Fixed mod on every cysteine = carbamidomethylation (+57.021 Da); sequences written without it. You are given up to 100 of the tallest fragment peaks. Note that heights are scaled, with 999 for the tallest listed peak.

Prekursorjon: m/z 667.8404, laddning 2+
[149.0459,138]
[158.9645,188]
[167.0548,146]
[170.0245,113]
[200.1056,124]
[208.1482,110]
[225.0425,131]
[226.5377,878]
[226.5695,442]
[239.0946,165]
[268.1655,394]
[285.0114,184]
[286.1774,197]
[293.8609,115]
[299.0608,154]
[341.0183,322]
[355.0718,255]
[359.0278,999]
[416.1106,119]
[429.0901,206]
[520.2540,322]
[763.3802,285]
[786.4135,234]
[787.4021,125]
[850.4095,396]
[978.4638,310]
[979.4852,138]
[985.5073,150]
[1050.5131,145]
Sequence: ATIAQSSGVPM[Oxidation]TR (highly likely, 90%)
Precursor mass error: +0.2 ppm | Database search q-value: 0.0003
Ions assigned: 520.2540 (y4), 763.3802 (y7), 850.4095 (y8), 978.4638 (y9), 286.1774 (b3), 786.4135 (y8-CH4SO), 985.5073 (y10-CH4SO), 268.1655 (b3-H2O)

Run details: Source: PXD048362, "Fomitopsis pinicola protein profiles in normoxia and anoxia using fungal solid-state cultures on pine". Species: Fomitopsis pinicola. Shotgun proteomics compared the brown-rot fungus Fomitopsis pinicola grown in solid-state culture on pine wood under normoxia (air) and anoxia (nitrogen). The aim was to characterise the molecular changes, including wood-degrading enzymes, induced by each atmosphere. The proteins underwent trypsin digestion. Instrument = Orbitrap Exploris 480.